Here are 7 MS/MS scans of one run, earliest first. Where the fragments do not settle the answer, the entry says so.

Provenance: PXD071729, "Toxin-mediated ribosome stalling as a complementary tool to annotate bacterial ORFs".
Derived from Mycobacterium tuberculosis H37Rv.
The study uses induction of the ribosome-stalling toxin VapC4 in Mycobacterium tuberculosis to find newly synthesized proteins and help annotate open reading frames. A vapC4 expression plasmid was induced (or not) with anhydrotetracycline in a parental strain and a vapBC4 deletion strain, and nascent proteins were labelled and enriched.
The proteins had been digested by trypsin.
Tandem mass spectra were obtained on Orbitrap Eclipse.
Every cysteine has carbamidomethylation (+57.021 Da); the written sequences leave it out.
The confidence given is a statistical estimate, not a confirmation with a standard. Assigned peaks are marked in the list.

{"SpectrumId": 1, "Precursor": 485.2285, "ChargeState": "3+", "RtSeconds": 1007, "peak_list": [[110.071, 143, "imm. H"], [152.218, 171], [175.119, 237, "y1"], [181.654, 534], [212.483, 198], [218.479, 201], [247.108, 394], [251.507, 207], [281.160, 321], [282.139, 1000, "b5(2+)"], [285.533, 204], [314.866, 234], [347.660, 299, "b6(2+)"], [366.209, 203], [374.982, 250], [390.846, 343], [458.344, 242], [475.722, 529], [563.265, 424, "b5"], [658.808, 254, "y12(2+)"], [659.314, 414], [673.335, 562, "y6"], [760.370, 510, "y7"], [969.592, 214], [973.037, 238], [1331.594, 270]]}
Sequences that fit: {"HRPGDMSGGQQQR": 0.90}

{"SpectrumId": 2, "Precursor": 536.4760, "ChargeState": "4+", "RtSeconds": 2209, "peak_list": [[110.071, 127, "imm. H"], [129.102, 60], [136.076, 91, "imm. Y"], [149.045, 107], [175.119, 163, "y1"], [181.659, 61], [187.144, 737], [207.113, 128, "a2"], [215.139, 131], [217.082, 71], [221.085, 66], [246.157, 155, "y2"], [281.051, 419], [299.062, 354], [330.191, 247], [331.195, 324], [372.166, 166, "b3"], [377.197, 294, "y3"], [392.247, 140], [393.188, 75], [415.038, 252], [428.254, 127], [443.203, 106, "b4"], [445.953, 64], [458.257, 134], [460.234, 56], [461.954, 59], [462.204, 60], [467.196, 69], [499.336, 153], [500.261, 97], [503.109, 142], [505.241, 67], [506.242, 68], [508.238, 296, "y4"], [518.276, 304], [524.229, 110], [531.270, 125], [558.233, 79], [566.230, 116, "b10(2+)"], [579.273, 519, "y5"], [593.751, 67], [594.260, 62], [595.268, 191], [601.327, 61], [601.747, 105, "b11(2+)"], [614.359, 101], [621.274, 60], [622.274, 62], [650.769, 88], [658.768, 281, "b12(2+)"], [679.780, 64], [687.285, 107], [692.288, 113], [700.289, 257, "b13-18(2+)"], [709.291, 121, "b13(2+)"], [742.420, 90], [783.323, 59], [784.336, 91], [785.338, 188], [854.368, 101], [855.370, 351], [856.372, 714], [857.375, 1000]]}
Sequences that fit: {"AYHAM[Oxidation]SSTHEANTM[Oxidation]AMMAR": 0.75, "AYHAM[Oxidation]SSTHEANTMAM[Oxidation]MAR": 0.10, "AYHAM[Oxidation]SSTHEANTMAMM[Oxidation]AR": 0.05}

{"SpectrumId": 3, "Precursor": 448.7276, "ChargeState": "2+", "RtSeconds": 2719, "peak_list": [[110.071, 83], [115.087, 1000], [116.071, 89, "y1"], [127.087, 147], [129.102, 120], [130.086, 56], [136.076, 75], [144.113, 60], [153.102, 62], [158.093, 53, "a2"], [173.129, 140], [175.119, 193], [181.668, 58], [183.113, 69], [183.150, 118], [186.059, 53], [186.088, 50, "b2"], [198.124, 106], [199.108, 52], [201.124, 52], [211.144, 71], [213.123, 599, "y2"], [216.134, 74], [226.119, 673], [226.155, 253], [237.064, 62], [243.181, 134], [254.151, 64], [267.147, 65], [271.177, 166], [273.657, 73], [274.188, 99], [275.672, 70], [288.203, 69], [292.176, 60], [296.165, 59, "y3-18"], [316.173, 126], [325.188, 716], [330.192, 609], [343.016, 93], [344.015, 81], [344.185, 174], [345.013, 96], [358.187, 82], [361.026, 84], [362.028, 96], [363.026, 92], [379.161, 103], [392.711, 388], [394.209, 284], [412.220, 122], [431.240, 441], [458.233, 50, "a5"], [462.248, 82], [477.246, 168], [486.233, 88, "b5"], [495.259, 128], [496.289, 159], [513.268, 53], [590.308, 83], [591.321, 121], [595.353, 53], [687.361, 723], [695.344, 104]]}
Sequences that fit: {"ANSNVPTPP": 0.50}

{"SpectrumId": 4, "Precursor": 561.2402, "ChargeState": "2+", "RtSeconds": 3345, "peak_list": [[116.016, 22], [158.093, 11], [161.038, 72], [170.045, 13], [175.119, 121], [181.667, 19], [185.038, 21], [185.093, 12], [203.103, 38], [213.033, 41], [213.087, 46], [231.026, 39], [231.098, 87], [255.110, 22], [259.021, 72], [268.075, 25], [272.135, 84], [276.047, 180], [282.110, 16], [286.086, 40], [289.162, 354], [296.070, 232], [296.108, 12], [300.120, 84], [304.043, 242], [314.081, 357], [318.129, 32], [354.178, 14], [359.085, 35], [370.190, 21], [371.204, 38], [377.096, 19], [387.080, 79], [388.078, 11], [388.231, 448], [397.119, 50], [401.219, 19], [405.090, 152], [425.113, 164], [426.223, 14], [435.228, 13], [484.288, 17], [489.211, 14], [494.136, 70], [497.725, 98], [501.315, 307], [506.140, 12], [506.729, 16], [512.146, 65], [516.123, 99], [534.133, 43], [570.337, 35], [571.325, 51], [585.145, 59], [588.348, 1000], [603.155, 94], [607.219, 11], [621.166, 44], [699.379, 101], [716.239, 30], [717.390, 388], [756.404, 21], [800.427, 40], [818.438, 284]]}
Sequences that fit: not identified

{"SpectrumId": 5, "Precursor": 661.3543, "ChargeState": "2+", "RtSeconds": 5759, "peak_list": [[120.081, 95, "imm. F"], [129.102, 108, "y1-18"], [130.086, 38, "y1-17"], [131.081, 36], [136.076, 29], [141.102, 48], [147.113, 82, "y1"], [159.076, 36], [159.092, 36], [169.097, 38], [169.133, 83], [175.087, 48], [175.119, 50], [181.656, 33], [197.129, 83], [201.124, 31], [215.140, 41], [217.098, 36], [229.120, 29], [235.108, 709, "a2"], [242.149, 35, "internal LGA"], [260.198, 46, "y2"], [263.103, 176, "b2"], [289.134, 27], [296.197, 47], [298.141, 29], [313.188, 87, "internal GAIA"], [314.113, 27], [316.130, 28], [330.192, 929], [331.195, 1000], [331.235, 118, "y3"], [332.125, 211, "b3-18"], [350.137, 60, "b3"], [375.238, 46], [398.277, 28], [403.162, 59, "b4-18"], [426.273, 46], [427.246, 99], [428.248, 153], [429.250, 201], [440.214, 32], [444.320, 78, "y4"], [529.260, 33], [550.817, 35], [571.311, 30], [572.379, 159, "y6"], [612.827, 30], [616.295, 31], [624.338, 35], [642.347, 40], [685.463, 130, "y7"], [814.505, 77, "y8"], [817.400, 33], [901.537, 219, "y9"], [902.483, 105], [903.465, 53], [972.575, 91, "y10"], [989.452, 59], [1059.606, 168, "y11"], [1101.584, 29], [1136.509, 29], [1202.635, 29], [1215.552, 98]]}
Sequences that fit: {"DFSASELGAIAIK": 0.99}

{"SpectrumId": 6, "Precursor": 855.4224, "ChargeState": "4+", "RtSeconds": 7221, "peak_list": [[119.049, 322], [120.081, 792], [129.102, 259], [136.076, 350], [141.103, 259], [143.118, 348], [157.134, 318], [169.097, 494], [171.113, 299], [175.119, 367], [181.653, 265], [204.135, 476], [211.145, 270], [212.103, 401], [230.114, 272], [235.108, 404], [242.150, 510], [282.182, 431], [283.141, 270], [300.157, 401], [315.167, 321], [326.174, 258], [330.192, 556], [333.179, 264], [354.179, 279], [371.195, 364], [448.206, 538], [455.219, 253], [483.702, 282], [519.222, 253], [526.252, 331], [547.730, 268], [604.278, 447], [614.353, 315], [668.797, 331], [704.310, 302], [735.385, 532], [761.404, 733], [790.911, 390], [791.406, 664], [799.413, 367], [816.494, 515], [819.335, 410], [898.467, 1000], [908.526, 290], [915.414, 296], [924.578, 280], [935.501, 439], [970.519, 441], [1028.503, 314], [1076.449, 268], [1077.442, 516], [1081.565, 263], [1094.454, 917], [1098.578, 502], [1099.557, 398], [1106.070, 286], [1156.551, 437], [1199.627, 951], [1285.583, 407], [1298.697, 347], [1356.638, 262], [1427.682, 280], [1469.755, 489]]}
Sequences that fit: not identified

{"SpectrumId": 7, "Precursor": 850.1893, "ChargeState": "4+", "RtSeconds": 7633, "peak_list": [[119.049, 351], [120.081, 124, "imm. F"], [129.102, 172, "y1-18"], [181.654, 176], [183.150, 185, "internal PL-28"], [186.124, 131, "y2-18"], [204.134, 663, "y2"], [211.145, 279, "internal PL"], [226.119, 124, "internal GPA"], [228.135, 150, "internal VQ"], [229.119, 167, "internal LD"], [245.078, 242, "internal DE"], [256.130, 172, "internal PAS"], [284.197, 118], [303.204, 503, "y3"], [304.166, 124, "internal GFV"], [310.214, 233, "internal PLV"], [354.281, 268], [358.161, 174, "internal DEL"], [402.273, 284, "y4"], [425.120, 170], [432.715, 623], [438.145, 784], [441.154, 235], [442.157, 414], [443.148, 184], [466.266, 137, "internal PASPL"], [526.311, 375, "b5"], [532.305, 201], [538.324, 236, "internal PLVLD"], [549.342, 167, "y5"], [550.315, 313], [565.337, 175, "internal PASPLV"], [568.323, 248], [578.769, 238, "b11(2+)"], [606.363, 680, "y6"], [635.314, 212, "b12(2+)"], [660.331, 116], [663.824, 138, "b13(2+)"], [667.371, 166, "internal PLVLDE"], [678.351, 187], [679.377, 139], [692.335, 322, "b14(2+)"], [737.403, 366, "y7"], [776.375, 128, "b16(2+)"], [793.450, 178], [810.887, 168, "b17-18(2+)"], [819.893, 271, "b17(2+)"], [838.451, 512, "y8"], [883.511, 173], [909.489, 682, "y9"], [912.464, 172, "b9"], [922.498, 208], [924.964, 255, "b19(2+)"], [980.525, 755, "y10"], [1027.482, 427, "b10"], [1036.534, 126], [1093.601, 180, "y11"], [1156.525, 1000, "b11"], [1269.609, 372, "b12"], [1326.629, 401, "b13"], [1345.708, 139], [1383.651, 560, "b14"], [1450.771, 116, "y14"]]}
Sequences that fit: {"AAVQRPSSDDELGGPASPLVLDEIAATMGFVVGK": 0.99}